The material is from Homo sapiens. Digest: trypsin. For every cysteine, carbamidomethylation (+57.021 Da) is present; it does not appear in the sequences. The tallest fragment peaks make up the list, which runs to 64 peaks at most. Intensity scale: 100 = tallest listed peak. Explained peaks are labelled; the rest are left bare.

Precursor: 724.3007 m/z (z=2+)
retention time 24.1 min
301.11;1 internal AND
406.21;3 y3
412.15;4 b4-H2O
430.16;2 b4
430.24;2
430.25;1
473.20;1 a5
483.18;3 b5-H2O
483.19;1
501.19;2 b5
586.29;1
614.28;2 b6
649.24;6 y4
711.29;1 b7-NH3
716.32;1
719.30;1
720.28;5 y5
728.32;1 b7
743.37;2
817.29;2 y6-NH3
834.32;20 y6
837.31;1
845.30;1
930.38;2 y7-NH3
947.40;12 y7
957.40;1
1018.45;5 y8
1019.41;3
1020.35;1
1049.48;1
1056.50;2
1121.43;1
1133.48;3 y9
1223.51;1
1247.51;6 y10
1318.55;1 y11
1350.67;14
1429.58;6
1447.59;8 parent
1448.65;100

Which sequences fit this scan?
EANDALNAY[Phospho]VCK
Est. probability: 99%

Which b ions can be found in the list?
b4, b5, b6 and b7.

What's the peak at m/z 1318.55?
m/z 1318.55 is y11: the last 11 residues (ANDALNAYVCK), charge 1+.

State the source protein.
Integrator complex subunit 3 (INTS3, Q68E01), residues 70 to 81.

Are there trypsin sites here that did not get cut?
No missed sites.